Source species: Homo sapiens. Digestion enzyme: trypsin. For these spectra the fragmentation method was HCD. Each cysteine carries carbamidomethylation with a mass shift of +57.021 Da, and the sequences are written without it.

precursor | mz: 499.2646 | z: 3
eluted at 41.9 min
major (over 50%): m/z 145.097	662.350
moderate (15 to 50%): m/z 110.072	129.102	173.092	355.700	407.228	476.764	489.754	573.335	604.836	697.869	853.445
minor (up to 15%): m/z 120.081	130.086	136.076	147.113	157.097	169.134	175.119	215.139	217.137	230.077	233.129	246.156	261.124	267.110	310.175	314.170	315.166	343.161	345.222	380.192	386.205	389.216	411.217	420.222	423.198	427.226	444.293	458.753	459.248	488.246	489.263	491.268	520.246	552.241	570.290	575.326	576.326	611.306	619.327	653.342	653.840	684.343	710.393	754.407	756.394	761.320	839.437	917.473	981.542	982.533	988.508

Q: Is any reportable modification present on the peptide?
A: Yes. What should be reported: deamidation on N3.

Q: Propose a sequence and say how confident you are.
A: TAN[Deamidated]GGLKPSVYPYK
Assignment confidence: confident, 99%

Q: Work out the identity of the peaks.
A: 147.113 (y1) | 310.175 (y2) | 407.228 (y3) | 570.290 (y4) | 756.394 (y6) | 853.445 (y7) | 427.226 (y7^2) | 981.542 (y8) | 491.268 (y8^2) | 576.326 (y10^2) | 604.836 (y11^2) | 662.350 (y12^2) | 697.869 (y13^2) | 173.092 (b2) | 129.102 (y1-18) | 130.086 (y1-17) | 389.216 (y3-18) | 653.342 (y12-18^2) | 653.840 (y12-17^2) | 145.097 (a2) | 230.077 (internal-N[Deamidated]GG) | 233.129 (internal-YP-28) | 261.124 (internal-YP) | 343.161 (internal-N[Deamidated]GGL) | 136.076 (immonium Y)

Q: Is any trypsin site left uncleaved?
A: None present.

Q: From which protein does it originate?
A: Zinc finger and BTB domain-containing protein 38 (ZBTB38, Q8NAP3), residues 551 to 564.

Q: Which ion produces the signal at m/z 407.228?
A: The ion observed at m/z 407.228 is y3. It represents the last 3 residues (PYK), charge 1+.